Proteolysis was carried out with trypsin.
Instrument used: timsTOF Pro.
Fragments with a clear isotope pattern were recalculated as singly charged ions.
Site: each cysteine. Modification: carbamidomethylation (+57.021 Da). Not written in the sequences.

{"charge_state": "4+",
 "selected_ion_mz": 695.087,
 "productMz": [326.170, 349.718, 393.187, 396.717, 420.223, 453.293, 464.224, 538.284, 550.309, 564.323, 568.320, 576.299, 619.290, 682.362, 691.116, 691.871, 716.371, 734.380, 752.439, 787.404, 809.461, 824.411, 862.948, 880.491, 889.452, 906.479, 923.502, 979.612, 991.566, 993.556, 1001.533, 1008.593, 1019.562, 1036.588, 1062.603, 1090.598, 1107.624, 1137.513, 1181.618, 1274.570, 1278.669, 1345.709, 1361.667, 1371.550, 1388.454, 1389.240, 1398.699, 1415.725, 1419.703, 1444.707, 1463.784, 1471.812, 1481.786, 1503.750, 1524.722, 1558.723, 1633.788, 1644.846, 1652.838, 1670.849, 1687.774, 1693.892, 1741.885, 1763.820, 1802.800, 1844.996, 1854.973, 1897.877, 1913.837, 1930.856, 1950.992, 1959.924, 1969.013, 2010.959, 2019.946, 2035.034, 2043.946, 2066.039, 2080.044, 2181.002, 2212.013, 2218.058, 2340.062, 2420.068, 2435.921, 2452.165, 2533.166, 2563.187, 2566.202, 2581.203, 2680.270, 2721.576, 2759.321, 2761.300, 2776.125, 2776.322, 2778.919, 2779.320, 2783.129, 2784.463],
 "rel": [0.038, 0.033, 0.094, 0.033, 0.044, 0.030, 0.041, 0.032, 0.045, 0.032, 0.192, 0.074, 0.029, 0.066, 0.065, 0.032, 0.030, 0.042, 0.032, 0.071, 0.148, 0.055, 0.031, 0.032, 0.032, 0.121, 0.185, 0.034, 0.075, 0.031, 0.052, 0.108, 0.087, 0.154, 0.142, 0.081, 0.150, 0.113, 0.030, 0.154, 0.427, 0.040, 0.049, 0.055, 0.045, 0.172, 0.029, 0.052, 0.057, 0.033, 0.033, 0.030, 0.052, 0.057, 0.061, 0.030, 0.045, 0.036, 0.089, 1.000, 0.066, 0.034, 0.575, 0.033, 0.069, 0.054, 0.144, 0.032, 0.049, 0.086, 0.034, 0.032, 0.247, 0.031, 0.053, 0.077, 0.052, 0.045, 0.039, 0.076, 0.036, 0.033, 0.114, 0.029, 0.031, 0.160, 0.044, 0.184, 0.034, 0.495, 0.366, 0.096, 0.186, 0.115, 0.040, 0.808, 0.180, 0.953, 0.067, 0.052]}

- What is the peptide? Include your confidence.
  PVELGTHLQDYHIHGFDHNFCLK
Est. probability: 0.99

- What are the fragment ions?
  326.170: b(3)+
420.223: y(3)+
464.224: b(12)+++
716.371: b(7)-H2O+
734.380: b(7)+
1137.513: y(9)+
1274.570: y(10)+
1503.750: b(13)+
1524.722: y(12)+
1687.774: y(13)+
1802.800: y(14)+
1913.837: y(15)-NH3+
1930.856: y(15)+
1959.924: b(17)+
2043.946: y(16)+
2181.002: y(17)+
2340.062: b(20)-H2O+
2452.165: y(20)+
2563.187: y(21)-H2O+
2581.203: y(21)+
2680.270: y(22)+

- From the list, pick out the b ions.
  b3, b7, b12, b13 and b17.

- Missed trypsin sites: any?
  None were missed.